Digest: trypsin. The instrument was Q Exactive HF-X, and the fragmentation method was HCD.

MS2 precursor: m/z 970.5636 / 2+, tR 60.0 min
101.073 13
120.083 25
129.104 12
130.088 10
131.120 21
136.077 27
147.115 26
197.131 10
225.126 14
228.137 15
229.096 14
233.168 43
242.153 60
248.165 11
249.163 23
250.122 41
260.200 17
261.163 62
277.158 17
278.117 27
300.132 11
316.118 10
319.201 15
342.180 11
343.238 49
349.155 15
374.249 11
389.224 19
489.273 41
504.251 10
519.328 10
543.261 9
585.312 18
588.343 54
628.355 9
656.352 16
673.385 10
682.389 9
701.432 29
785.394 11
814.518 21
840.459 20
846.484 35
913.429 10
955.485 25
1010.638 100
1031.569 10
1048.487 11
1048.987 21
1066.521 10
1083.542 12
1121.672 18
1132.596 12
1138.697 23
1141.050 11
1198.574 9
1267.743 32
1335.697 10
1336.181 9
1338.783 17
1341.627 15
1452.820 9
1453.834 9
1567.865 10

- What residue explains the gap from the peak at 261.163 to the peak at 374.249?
  Gap 113.086: leucine or isoleucine (L/I), residue mass 113.084.

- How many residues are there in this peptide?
  17 residues in total.

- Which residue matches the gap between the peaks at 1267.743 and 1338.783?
  Difference 71.040, in line with alanine (A) (residue mass 71.037).

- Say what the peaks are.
  * 101.073 = Q immonium
* 120.083 = F immonium
* 129.104 = y1-H2O+
* 130.088 = y1-NH3+
* 147.115 = y1+
* 197.131 = internal-PV
* 228.137 = internal-LN
* 229.096 = internal-NN
* 233.168 = a2+
* 260.200 = y2+
* 261.163 = b2+
* 300.132 = internal-NNA
* 342.180 = internal-LNN
* 374.249 = b3+
* 489.273 = y4+
* 585.312 = b5-NH3+
* 588.343 = y5+
* 656.352 = b6-NH3+
* 701.432 = y6+
* 785.394 = b7-NH3+
* 814.518 = y7+
* 1010.638 = y9+
* 1121.672 = y10-NH3+
* 1138.697 = y10+
* 1267.743 = y11+
* 1338.783 = y12+
* 1452.820 = y13+
* 1453.834 = y13+ isotope

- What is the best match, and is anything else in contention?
  * LFLNNAEQPVLIVNDLK, confident

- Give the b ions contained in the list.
  b2 and b3.

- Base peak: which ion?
  Assignment for m/z 1010.638: y9+, i.e. the last 9 residues (PVLIVNDLK), charge 1+.